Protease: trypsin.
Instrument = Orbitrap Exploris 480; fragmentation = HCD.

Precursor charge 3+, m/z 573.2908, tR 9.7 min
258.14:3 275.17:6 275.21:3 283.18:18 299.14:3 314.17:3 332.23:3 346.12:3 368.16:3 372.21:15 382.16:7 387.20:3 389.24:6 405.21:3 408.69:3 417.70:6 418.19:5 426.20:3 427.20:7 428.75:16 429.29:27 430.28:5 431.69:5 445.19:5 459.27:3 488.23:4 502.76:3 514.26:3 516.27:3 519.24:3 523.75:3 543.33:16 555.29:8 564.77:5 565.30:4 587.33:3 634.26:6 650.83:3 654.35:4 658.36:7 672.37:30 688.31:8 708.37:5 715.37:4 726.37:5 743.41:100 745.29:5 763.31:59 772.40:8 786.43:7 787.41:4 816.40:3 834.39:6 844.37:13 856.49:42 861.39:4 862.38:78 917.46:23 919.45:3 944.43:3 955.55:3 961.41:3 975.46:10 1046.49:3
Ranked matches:
* SSDKTDEVIAENPGKK	99%
Modified residues: none
Monoisotopic mass: 1716.8530 Da
Precursor error: -1.4 ppm
Explained intensity: 76%
Backbone bonds with an ion: 12 of 15
Neutral mass: 1716.851 Da
Order taken from the database: D3-K4
Peak labels: 275.21 y(2), 332.23 y(3), 429.29 y(4), 543.33 y(5), 672.37 y(6), 743.41 y(7), 372.21 y(7)++, 856.49 y(8), 428.75 y(8)++, 955.55 y(9), 650.83 y(12)++, 772.40 y(14)++, 418.19 b(4), 519.24 b(5), 634.26 b(6), 763.31 b(7), 382.16 b(7)++, 862.38 b(8), 431.69 b(8)++, 975.46 b(9), 488.23 b(9)++, 1046.49 b(10), 523.75 b(10)++, 654.35 y(6)-H2O, 726.37 y(7)-NH3, 745.29 b(7)-H2O, 844.37 b(8)-H2O, 283.18 PGK internal, 314.17 IAE internal, 346.12 TDE internal, 445.19 TDEV internal
Likely interfering peptide: VQMQAQGQVR, 2+, precursor 572.80. Ions: 459.27 y(4), 587.33 y(5), 658.36 y(6), 917.46 y(8)